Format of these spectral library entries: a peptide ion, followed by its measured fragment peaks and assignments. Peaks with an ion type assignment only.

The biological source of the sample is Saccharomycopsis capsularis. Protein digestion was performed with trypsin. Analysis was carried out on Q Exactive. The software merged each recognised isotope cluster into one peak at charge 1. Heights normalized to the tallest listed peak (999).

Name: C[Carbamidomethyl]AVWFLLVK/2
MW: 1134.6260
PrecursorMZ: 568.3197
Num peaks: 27
120.081 105 F immonium
129.102 169 y_1-18
130.086 154 y_1-17
133.043 275 a_1
147.112 296 y_1
159.091 149 W immonium
204.079 999 a_2
214.064 36 b_2-18
227.176 46 int LL
232.074 706 b_2
246.180 132 y_2
258.159 54 int VW-28
261.158 98 int FL
286.154 114 int VW
303.146 43 a_3
306.158 97 int WF-28
331.143 318 b_3
334.153 231 int WF
359.263 118 y_3
374.239 104 int FLL
433.221 140 int VWF
447.236 207 int WFL
472.347 115 y_4
473.308 38 int FLLV
619.412 178 y_5
805.492 291 y_6
904.559 207 y_7
How sure: high

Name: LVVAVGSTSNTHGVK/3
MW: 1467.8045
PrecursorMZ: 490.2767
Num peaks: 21
110.071 118 H immonium
129.102 210 y_1-18
130.086 92 y_1-17
143.117 519 int VA-28
147.112 307 y_1
157.097 62 int VG
171.112 492 int VA
185.164 999 a_2
189.086 72 int ST
199.143 54 int VV
213.159 466 b_2
228.134 61 int AVG
270.180 44 int VVA
303.202 103 y_3
315.163 84 int AVGS
440.260 89 y_4
534.773 63 y_11-18^2+
541.306 78 y_5
655.344 97 y_6
742.377 139 y_7
987.479 608 y_10
How sure: high

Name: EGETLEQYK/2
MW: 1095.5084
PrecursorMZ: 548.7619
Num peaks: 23
101.071 134 Q immonium
102.055 838 a_1
129.102 362 y_1-18
130.086 257 y_1-17
136.076 384 Y immonium
147.113 492 y_1
159.076 125 a_2
169.060 645 b_2-18
187.071 228 b_2
187.144 291 int TL-28
215.138 145 int TL
240.097 165 int EQ-18
243.135 155 int LE
258.109 222 int EQ
298.105 133 b_3-18
310.174 656 y_2
399.149 329 b_4-18
420.222 173 y_3-18
421.208 390 y_3-17
438.234 243 y_3
567.274 999 y_4
680.359 612 y_5
781.407 402 y_6
How sure: high

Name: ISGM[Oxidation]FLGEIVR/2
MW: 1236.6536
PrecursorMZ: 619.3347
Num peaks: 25
120.081 152 F immonium
173.128 314 a_2
175.119 321 y_1
183.112 52 b_2-18
201.123 177 b_2
205.064 181 int GM[Oxidation]
240.133 184 b_3-18
257.161 56 y_2-17
258.145 120 b_3
274.084 67 int SGM[Oxidation]-18
274.186 72 y_2
292.096 211 int SGM[Oxidation]
300.155 129 int LGE
352.132 103 int GM[Oxidation]F
387.272 128 y_3
405.181 51 b_4
516.306 83 y_4
573.334 999 y_5
587.332 47 p-64^2+
686.417 630 y_6
833.487 794 y_7
973.540 322 y_9-64
1037.532 119 y_9
1060.572 340 y_10-64
1124.558 134 y_10
How sure: high

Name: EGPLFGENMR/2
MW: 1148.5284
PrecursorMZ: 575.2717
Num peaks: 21
120.080 72 F immonium
127.086 30 int GP-28
155.081 52 int GP
158.092 27 y_1-17
175.118 103 y_1
183.148 492 int PL-28
187.070 38 b_2
211.143 77 int PL
266.112 372 b_3-18
268.165 26 int GPL
284.124 57 b_3
289.132 17 y_2-17
334.139 17 int FGE
379.195 63 b_4-18
403.177 16 y_3-17
420.200 72 y_3
482.235 24 y_8^2+
549.242 43 y_4
606.263 775 y_5
753.331 999 y_6
866.421 86 y_7
How sure: high

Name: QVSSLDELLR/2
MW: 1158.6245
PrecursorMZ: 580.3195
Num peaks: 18
147.076 95 int SS-28
157.060 55 int SS-18
175.071 57 int SS
175.119 268 y_1
200.139 466 a_2
210.123 217 b_2-18
211.107 91 b_2-17
228.134 91 b_2
288.203 79 y_2
297.156 66 b_3-18
298.137 83 b_3-17
358.159 55 int LDE
401.287 136 y_3
530.328 332 y_4
645.355 503 y_5
758.439 234 y_6
845.468 197 y_7
932.501 999 y_8
How sure: high